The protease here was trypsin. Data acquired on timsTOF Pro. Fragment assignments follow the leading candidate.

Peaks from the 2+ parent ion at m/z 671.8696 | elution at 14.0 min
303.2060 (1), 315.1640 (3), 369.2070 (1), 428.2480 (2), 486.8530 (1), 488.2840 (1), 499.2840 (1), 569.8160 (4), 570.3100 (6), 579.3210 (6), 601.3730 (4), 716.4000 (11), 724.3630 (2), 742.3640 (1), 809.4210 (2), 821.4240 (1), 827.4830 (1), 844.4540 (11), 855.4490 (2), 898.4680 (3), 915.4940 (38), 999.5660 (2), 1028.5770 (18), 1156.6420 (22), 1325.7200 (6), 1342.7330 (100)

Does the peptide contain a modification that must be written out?
No, none to report.

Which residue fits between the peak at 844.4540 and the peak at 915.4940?
The difference is 71.0400, which corresponds to alanine (A), residue mass 71.0371.

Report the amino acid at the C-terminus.
Arginine, symbol R.

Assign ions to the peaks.
601.3730 y5, 716.4000 y6 +D, 844.4540 y7 +Q, 915.4940 y8 +A, 1028.5770 y9 +I, 1156.6420 y10 +Q, 315.1640 b3 +SVQ, 428.2480 b4 +I, 499.2840 b5 +A, 742.3640 b7 +QD, 855.4490 b8 +I, 898.4680 y8-NH3, 569.8160 y10-H2O++, 570.3100 y10-NH3++, 724.3630 b7-H2O, 1342.7330 precursor

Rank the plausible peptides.
SVQIAQDIANKR (almost certain)

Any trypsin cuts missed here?
1, namely after K11.